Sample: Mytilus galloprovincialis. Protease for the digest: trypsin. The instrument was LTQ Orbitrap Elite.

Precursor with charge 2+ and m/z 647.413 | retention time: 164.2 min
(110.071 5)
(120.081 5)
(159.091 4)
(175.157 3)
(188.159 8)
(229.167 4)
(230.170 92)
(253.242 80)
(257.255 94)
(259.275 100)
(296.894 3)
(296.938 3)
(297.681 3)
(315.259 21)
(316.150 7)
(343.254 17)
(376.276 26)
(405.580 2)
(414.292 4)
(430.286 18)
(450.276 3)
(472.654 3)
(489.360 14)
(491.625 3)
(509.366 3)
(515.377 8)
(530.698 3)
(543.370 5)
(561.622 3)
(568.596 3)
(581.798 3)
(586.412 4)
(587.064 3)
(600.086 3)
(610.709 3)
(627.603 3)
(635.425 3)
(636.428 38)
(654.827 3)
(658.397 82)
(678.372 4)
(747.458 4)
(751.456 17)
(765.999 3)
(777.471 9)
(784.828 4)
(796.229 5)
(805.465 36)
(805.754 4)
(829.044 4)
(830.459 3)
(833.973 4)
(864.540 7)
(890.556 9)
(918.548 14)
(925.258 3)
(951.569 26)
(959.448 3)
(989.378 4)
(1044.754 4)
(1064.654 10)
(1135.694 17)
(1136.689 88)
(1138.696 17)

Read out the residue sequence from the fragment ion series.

Neutral mass 1292.811 Da (precursor m/z 647.413, 2+).

y ladder, starting at 19.018 for water plus a proton, read from the C-terminus:
y1 376.276: +357.258 = K(+229.16)
y2 489.360: +113.084 = L/I
y3 636.428: +147.068 = F
y4 751.456: +115.028 = D
y5 864.540: +113.084 = L/I
y6 951.569: +87.029 = S
Between the last y ion and the whole peptide (MH+): 342.25 = L/I with the terminal +229.16

Series: b; read from: N-terminus; start: a proton (1.007):
b1 343.254: +342.247 = L/I with the terminal +229.16
b2 430.286: +87.032 = S
b3 543.370: +113.084 = L/I
b4 658.397: +115.027 = D
b5 805.465: +147.068 = F
b6 918.548: +113.083 = L/I
(MH+ - H2O) less the final b ion: 357.26 = K(+229.16)

It matches [TMT6plex]-ISLDFIK[TMT6plex], which is 1292.811 Da by calculation. These steps cannot tell L from I.

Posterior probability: 0.99
Fragment assignments: immonium F 120.081, intact tag 230.170, a1 315.259, int. SLD 316.150, b1 343.254, y1 376.276, b2 430.286, y2 489.360, a3 515.377, b3 543.370, y3 636.428, b4 658.397, y4 751.456, a5 777.471, b5 805.465, y5 864.540, a6 890.556, b6 918.548, y6 951.569